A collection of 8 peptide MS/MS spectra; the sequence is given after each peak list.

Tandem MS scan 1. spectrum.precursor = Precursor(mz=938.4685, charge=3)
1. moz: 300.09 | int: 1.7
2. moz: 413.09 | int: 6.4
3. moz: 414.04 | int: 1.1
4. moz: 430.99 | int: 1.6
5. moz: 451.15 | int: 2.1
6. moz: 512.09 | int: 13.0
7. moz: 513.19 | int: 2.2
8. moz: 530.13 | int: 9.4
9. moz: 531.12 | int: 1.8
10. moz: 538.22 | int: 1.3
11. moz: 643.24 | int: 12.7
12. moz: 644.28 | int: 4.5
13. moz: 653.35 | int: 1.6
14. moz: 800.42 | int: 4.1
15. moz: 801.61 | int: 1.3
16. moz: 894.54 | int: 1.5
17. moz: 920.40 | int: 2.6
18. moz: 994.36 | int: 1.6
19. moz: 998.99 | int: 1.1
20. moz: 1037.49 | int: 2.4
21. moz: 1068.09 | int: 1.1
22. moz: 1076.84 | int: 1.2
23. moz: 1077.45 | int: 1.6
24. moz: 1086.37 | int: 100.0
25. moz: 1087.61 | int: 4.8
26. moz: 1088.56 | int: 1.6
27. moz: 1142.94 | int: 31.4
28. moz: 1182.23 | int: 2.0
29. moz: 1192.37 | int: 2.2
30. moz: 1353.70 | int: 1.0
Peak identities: {"y1": 451.15, "y3": 653.35, "y4": 800.42, "y17^2": 1037.49, "y18^2": 1086.37, "y19^2": 1142.94, "y20^2": 1192.37, "b5": 530.13, "b6": 643.24, "b4-H2O": 413.09, "b5-H2O": 512.09, "b4-H2O M+1": 414.04, "b5-H2O M+1": 513.19, "b5 M+1": 531.12, "b6 M+1": 644.28, "y4 M+1": 801.61}
Top candidate: [Acetyl]-ADDSVLPSPSEITSLADSSVFDSK[TMTpro]
Confidence: fairly confident, 90%

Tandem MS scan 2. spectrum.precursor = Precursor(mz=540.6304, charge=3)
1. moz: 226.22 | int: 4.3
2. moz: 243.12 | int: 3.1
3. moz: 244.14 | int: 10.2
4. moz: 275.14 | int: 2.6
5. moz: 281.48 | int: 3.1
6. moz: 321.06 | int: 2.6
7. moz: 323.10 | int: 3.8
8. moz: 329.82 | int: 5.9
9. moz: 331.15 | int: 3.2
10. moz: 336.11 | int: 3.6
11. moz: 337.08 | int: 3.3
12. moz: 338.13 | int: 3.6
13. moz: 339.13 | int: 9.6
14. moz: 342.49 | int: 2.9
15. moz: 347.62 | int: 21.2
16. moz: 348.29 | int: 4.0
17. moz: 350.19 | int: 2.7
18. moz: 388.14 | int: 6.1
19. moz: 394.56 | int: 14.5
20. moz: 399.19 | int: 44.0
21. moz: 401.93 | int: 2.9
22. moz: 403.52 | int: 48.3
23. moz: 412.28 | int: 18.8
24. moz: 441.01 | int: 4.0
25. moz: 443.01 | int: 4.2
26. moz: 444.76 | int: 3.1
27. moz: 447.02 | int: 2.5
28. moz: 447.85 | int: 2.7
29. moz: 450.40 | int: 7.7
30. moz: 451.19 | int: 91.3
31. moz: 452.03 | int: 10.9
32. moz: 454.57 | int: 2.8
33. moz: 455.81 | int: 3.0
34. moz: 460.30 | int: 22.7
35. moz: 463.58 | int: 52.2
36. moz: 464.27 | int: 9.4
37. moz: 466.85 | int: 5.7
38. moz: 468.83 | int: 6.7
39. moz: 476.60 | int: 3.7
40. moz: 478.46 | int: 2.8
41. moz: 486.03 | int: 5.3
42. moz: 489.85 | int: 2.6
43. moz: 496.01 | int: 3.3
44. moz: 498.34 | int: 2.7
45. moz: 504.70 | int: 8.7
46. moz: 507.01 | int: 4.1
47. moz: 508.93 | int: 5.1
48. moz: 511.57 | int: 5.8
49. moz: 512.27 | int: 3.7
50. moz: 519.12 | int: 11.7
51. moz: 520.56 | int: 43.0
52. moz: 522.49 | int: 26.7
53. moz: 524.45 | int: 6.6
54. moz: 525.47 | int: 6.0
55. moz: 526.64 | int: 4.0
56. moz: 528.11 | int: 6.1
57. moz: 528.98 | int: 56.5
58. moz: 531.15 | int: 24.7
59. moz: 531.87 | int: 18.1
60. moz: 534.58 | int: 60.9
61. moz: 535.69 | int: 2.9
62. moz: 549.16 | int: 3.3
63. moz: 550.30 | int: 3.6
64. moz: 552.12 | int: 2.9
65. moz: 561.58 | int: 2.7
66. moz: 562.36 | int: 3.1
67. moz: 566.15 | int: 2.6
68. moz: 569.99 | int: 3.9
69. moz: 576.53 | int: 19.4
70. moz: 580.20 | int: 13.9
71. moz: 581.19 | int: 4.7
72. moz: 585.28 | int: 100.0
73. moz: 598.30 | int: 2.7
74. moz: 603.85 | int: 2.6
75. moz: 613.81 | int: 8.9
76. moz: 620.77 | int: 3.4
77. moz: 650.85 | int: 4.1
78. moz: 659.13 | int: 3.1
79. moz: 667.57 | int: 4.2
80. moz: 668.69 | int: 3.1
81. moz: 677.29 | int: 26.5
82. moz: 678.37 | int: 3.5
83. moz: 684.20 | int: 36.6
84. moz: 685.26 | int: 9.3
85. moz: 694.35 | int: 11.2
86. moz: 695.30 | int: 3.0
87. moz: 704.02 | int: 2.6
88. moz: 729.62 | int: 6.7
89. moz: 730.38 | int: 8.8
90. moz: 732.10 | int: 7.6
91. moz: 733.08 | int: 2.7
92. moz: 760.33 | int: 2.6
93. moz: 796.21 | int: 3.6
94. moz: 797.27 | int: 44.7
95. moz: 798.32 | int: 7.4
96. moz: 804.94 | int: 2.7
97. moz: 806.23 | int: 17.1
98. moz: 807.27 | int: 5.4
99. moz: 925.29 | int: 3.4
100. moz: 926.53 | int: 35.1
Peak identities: {"y1": 451.19, "y2": 580.20, "y3": 694.35, "y3^2": 347.62, "y4^2": 412.28, "b3": 684.20, "b4": 797.27, "b4^2": 399.19, "b5^2": 463.58, "b6^2": 520.56, "b7^2": 585.28, "y3-NH3": 677.29, "p-H2O^3": 534.58, "y1 M+1": 452.03, "y2 M+1": 581.19, "y3-NH3 M+1": 678.37, "b3 M+1": 685.26, "y3 M+1": 695.30, "b4 M+1": 798.32}
Top candidate: [TMTpro]-DTYLENEK[TMTpro]
Confidence: confident, 99%

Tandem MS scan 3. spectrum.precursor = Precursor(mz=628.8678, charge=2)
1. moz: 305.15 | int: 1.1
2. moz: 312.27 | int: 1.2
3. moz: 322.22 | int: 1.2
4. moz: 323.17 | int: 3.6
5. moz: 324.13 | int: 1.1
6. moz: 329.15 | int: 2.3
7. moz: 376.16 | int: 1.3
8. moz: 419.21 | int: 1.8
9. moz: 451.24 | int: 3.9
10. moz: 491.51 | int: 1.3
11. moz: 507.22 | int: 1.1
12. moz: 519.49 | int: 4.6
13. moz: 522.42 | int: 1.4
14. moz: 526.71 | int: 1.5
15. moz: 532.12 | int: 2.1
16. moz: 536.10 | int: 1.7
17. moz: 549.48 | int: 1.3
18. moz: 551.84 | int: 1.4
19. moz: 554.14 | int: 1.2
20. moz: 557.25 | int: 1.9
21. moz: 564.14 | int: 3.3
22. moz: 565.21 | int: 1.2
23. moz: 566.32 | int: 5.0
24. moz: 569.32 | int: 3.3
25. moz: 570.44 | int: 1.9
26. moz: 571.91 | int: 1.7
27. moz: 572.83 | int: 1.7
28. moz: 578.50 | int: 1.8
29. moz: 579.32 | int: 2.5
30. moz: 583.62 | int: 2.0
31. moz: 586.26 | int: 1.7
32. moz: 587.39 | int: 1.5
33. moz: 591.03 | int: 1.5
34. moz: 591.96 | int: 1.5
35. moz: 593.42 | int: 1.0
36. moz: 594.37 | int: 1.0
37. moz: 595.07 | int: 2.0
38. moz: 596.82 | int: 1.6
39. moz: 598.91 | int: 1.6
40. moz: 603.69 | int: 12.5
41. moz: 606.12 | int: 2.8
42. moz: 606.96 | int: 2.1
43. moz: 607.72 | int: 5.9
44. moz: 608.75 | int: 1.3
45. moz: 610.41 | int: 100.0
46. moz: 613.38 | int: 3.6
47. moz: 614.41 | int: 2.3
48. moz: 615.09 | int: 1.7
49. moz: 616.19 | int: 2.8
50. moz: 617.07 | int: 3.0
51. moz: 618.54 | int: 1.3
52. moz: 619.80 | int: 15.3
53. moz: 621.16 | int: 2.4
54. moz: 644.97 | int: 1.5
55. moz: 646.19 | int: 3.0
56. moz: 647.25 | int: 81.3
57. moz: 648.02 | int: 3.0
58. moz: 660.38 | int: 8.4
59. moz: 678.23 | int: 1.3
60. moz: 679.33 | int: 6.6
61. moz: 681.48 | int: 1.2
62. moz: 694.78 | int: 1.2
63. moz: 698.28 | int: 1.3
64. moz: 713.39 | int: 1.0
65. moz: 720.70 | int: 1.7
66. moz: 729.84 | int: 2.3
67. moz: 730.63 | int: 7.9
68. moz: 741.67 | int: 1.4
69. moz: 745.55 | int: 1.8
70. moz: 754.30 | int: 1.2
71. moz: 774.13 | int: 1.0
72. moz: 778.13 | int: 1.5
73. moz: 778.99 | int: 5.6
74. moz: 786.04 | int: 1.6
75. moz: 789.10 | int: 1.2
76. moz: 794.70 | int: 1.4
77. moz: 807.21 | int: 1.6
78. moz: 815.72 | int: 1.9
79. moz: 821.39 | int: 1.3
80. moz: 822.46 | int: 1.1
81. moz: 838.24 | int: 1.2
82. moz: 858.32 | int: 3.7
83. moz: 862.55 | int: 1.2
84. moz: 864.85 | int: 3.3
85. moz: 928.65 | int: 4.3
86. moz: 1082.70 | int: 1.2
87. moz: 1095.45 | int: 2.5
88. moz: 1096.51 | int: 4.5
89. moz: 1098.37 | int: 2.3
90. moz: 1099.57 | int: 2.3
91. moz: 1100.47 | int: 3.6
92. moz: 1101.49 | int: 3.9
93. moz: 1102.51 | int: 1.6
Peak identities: {"y3": 329.15, "y6": 610.41, "b3": 647.25, "b6": 928.65, "p-H2O^2": 619.80}
Top candidate: [TMTpro]-NLDPALPGR
Confidence: fairly confident, 90%

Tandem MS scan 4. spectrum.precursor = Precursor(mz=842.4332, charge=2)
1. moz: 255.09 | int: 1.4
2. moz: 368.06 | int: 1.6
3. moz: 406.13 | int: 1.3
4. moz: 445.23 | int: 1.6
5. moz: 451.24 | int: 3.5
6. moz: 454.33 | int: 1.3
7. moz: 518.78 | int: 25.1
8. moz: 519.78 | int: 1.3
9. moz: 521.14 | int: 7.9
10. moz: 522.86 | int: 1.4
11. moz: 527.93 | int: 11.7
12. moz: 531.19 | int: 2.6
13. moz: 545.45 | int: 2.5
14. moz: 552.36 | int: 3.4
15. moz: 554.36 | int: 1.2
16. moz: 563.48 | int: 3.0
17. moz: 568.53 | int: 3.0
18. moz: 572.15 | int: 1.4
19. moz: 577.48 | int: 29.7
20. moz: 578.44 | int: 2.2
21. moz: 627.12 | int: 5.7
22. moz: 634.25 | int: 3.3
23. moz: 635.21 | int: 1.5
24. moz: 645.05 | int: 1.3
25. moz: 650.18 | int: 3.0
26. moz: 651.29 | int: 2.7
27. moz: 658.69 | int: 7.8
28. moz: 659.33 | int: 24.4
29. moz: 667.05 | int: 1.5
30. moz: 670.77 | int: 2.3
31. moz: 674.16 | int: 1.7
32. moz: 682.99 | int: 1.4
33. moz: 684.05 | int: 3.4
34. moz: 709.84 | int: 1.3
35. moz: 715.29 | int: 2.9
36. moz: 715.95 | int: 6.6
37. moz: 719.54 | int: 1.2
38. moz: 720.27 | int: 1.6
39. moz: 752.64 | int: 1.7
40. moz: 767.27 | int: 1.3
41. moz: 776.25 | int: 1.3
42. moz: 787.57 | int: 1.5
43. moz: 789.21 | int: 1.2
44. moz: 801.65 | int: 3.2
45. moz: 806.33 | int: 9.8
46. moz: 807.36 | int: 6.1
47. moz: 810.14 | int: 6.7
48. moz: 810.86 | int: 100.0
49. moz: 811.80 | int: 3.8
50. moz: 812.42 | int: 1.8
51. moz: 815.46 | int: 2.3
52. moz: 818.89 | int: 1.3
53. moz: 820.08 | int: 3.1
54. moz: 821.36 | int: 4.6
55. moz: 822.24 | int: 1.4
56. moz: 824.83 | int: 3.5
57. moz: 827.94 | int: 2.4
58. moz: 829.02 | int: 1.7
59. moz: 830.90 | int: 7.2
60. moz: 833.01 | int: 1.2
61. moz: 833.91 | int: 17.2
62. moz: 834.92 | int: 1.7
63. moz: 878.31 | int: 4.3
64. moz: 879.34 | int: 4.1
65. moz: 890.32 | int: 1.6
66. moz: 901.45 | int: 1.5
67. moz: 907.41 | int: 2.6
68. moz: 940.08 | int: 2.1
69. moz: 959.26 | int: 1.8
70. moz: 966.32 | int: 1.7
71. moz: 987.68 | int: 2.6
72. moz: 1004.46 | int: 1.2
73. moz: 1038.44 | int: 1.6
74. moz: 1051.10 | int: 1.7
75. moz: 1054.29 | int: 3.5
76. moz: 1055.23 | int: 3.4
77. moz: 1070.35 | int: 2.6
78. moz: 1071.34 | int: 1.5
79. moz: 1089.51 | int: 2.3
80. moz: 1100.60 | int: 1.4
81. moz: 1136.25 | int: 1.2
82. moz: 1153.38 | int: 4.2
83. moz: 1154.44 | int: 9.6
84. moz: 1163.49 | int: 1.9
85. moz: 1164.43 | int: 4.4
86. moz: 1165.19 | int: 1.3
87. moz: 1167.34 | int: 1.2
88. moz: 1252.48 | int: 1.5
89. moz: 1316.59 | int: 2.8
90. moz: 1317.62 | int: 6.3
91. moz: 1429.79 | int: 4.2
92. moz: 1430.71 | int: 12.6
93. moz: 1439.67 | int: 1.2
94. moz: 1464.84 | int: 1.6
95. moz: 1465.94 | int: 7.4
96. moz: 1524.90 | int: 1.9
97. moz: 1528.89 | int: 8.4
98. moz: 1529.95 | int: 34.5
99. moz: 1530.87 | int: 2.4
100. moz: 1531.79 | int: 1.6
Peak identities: {"y4": 531.19, "y7": 878.31, "b2": 521.14, "b3": 634.25, "b5": 806.33, "b6": 907.41, "b7": 1054.29, "b8": 1153.38, "b9": 1316.59, "b10": 1429.79, "b11": 1528.89, "b3 M+1": 635.21, "b5 M+1": 807.36}
Top candidate: [TMTpro]-TDIGDTM[Oxidation]VYLVH
Confidence: fairly confident, 90%

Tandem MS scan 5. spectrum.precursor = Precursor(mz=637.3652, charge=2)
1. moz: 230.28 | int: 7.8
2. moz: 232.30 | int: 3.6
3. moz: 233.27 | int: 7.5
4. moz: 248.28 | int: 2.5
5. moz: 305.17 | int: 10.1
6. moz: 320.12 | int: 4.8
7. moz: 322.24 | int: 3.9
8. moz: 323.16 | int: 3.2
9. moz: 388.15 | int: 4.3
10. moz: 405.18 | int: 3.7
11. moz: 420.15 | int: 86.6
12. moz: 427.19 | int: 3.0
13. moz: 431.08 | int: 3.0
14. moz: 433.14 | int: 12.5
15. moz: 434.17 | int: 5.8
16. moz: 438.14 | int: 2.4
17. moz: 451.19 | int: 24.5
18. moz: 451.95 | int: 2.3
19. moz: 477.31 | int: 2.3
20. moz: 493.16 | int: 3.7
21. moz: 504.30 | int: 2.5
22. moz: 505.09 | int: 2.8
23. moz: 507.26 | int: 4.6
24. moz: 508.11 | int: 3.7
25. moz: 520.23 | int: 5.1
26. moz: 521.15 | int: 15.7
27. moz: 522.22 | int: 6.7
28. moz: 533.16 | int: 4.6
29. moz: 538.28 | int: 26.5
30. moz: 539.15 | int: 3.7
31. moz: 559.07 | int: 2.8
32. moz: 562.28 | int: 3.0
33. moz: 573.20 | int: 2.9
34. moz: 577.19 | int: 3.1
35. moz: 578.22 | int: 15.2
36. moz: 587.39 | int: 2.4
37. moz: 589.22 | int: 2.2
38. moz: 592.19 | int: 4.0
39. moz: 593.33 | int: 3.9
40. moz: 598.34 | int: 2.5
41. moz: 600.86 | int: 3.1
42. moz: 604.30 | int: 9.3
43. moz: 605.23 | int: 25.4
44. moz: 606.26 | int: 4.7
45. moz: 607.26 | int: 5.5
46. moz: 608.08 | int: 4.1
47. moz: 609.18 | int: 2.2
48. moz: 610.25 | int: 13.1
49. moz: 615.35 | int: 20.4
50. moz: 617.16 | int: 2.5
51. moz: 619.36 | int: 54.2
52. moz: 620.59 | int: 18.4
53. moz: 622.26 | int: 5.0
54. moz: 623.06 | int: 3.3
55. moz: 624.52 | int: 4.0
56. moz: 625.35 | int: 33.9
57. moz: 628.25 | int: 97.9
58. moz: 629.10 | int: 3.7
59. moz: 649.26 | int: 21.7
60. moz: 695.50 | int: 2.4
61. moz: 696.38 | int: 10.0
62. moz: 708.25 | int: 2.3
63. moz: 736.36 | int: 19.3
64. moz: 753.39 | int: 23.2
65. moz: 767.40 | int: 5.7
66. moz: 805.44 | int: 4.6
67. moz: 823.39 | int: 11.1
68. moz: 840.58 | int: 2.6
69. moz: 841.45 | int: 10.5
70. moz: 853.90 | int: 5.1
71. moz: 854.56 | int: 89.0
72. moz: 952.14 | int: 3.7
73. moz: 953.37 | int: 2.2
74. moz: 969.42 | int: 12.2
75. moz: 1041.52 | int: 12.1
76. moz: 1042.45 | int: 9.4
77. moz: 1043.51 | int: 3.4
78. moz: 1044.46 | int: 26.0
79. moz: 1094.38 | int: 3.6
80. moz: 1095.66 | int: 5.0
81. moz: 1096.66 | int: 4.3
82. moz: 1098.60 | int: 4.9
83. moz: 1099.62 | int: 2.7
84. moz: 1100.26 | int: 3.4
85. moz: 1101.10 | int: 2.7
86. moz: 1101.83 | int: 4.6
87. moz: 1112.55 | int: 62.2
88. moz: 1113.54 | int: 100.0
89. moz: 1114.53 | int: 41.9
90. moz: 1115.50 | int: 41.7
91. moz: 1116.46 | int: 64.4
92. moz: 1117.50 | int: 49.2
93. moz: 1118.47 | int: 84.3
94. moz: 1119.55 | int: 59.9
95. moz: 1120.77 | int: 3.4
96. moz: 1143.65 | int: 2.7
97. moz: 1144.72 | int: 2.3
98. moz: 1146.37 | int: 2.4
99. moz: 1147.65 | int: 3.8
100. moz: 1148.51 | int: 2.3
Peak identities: {"y1": 451.19, "y2": 538.28, "y3": 625.35, "y4": 696.38, "y5": 753.39, "y6": 854.56, "b1": 420.15, "b2": 521.15, "b3": 578.22, "b4": 649.26, "b5": 736.36, "b6": 823.39, "y1-H2O": 433.14, "y2-H2O": 520.23, "y3-H2O": 607.26, "a2": 493.16, "p-H2O^2": 628.25, "b2 M+1": 522.22, "y2 M+1": 539.15}
Top candidate: [TMTpro]-DTGASSK[TMTpro]
Confidence: confident, 99%

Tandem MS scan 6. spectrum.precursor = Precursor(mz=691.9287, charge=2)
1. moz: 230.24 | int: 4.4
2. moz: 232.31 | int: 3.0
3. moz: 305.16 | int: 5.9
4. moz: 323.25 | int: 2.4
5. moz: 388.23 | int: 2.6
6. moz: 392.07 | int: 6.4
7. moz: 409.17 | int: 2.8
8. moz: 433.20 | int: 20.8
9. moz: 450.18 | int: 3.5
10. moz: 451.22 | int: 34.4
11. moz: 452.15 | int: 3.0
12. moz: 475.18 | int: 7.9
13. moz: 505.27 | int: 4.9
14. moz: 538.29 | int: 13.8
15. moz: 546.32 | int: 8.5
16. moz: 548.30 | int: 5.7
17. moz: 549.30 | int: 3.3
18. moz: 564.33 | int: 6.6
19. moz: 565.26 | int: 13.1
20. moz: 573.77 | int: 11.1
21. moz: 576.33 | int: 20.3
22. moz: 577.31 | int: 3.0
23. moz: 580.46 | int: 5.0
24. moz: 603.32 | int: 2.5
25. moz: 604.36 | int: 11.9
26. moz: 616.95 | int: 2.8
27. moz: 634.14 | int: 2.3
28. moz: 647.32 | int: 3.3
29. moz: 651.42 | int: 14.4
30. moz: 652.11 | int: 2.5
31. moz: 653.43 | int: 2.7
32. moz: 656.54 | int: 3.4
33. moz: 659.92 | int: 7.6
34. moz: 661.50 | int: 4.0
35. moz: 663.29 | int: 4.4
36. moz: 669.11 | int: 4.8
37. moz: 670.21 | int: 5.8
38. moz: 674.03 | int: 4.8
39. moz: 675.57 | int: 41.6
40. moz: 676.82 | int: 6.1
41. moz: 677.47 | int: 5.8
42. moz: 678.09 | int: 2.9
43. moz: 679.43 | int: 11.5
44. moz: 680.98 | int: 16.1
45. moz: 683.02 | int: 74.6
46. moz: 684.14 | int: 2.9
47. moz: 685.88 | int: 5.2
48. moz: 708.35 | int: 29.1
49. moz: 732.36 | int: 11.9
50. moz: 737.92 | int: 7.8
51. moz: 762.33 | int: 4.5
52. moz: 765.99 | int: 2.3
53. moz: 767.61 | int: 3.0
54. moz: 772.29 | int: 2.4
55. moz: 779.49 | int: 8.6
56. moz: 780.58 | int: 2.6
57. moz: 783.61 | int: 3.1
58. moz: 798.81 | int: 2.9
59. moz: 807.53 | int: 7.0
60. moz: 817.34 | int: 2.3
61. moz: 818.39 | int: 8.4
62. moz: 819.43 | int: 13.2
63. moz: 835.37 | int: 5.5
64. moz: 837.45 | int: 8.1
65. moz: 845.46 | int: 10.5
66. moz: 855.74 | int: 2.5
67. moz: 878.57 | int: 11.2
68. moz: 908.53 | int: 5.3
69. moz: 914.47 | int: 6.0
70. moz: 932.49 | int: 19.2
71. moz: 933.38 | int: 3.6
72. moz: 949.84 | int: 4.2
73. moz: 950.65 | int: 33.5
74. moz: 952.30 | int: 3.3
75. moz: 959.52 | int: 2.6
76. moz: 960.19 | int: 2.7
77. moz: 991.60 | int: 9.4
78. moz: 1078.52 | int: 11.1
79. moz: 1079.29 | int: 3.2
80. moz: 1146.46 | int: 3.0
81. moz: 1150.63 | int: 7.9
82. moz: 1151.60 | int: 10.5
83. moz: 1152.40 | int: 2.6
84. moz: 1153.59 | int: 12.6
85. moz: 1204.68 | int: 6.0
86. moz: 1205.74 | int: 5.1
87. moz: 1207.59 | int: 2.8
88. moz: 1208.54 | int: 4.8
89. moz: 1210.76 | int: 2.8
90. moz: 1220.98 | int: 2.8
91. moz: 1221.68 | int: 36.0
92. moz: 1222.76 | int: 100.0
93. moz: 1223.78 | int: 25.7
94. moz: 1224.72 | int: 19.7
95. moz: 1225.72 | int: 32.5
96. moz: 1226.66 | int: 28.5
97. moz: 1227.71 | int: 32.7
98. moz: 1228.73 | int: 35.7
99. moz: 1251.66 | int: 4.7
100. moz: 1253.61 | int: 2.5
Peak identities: {"y1": 451.22, "y2": 564.33, "y3": 651.42, "y4": 708.35, "y5": 837.45, "y6": 950.65, "b1": 433.20, "b2": 546.32, "b4": 732.36, "b5": 819.43, "b6": 932.49, "b6-H2O": 914.47, "a3": 647.32, "p-H2O^2": 683.02, "y1 M+1": 452.15, "b6 M+1": 933.38}
Top candidate: [TMTpro]-QLEGSLK[TMTpro]
Confidence: confident, 98%

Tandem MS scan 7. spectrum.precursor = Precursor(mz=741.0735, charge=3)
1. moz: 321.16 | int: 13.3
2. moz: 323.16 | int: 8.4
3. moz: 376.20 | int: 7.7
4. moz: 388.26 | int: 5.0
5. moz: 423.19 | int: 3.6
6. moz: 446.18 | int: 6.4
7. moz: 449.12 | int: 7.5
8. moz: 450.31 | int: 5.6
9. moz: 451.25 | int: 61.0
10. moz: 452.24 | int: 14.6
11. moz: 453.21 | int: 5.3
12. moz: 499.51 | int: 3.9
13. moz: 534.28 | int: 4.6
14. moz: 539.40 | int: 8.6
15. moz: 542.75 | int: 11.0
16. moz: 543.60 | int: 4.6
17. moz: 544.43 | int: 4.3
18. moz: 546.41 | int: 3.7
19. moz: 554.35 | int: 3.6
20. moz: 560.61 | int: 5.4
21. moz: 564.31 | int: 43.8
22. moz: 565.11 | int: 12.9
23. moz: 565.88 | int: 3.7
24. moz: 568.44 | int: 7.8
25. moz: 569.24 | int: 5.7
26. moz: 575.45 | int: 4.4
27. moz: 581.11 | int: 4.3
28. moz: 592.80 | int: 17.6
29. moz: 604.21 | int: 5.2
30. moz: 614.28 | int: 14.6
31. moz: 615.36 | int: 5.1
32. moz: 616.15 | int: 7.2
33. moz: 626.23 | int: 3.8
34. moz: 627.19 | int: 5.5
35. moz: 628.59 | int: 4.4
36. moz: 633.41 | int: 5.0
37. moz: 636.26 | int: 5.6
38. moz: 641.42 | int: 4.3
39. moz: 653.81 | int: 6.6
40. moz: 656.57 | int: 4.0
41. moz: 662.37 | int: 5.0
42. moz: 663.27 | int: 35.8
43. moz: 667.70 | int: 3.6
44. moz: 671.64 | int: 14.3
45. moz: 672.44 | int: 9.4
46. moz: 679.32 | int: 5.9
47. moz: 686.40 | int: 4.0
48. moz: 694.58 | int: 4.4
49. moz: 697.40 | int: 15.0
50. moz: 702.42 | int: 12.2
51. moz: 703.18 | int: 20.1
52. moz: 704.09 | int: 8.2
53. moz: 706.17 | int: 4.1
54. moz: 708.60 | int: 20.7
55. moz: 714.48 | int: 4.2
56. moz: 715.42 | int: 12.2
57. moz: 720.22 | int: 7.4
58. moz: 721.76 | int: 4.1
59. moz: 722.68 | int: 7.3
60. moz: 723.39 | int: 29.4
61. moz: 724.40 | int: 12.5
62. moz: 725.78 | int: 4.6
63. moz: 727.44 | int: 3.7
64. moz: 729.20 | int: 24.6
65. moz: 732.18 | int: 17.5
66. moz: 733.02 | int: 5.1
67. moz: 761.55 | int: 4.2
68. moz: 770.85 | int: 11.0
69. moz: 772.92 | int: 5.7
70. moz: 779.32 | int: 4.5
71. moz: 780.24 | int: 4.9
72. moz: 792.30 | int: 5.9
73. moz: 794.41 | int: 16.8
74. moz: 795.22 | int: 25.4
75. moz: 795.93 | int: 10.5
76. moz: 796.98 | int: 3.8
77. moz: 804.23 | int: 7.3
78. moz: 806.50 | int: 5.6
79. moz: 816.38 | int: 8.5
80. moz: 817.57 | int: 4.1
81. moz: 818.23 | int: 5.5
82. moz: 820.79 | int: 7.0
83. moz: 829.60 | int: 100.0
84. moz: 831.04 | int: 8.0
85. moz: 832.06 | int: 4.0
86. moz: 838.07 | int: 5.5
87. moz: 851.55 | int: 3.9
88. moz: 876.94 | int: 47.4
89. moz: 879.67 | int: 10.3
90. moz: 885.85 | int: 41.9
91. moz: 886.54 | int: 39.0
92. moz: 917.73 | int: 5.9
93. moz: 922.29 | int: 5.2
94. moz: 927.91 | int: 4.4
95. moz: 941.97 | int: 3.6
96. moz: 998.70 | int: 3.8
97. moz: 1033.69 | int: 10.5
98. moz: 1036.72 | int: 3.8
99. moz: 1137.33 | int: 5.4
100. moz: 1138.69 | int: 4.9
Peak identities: {"y1": 451.25, "y2": 564.31, "y3": 663.27, "y5": 879.67, "y12^2": 795.22, "b3": 633.41, "b5": 851.55, "b8^2": 592.80, "b10^2": 671.64, "b11^2": 715.42, "b13^2": 829.60, "b14^2": 885.85, "b12-H2O^2": 770.85, "b14-H2O^2": 876.94, "y1 M+1": 452.24, "y2 M+1": 565.11}
Top candidate: [TMTpro]-TVQAFM[Oxidation]EGSASEVLK[TMTpro]
Confidence: confident, 99%

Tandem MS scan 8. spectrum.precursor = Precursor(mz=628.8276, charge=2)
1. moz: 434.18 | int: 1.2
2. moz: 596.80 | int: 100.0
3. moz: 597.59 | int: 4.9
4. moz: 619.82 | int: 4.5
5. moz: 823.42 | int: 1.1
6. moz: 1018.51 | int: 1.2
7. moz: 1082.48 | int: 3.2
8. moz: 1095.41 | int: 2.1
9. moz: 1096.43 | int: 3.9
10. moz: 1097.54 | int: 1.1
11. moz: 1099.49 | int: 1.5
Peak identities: {"b1": 434.18, "b7": 1082.48, "p-H2O^2": 619.82}
Top candidate: [TMTpro]-EITTM[Oxidation]ADR
Confidence: fairly confident, 90%

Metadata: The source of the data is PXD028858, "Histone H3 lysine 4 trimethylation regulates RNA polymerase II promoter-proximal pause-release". The material is from Mus musculus. Conditions of this sample: strain: E14 embryonic stem cells, DPY30-mAID; material: cells; extract: immunoprecipitate; mixed conditions: vehicle (DMSO) 0 h and auxin 8 h; anti-RNA polymerase II and IgG control pull-downs. Proteins were proteolysed with trypsin. Note that the data were acquired on Orbitrap Fusion Lumos with CID fragmentation. Expect fragment mass errors of up to 0.5 m/z.